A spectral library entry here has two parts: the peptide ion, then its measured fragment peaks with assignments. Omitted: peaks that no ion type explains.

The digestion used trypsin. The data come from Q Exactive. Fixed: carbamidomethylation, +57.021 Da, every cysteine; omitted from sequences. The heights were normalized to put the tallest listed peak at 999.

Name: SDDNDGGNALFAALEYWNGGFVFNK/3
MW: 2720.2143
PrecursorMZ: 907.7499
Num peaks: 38
120.082 999 immonium F
129.103 265 y1-H2O
130.087 83 y1-NH3
136.076 394 immonium Y
147.113 158 y1
157.134 99 int(AL-CO)
159.092 519 immonium W
172.072 75 int(GN)
185.128 46 int(AL)
203.066 47 b2
219.114 91 int(FA)
229.093 141 int(GGN)
243.134 115 int(LE)
244.132 29 y2-NH3
247.145 33 int(FV)
261.157 298 y2
262.120 128 int(FN)
287.097 57 int(NDG)
300.130 31 int(GGNA)
322.154 34 int(YW-CO)
350.150 35 int(YW)
361.188 34 int(VFN)
376.160 56 int(NGGF)
408.226 360 y3
507.294 93 y4
547.162 55 b5
711.384 44 y6
768.404 197 y7
775.249 32 b8
828.281 54 b9-H2O
829.261 138 b9-NH3
846.285 165 b9
882.443 190 y8
942.342 60 b10-NH3
959.364 103 b10
1068.515 157 y9
1106.439 43 b11
1360.614 41 y11
Chance of being right: 99%